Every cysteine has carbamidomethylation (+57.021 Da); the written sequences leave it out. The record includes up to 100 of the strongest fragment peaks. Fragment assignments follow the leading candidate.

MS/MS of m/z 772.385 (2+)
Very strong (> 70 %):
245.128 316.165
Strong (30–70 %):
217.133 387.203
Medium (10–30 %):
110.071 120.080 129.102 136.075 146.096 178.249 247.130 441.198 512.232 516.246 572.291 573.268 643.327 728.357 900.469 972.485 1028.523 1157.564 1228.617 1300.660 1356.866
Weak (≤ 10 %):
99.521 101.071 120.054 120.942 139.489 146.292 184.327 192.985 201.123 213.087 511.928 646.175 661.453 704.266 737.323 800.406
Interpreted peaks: 120.080 (imm(F)); 146.096 (a1); 213.087 (int(PD)); 217.133 (a2); 245.128 (b2); 247.130 (y2); 316.165 (b3); 387.203 (b4); 441.198 (int(PDLD)); 516.246 (b5); 572.291 (y5); 573.268 (b6); 643.327 (y6); 900.469 (y8); 972.485 (b10); 1028.523 (y10); 1157.564 (y11); 1228.617 (y12)
Proposed peptide: [+26.0157]-FAAAEGAEKAPDLDI
Confidence in the match: 0.90
Intensity explained: 68% | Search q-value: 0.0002 | Neutral mass: 1542.755 Da

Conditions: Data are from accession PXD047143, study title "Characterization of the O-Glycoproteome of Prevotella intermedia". Taxonomy: Prevotella intermedia ATCC 25611 = DSM 20706. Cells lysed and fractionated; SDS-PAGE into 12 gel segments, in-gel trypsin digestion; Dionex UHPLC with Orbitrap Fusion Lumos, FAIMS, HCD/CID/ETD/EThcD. Sample conditions: strain: ATCC 25611. Proteolysis was carried out with trypsin. Spectra from Orbitrap Fusion Lumos.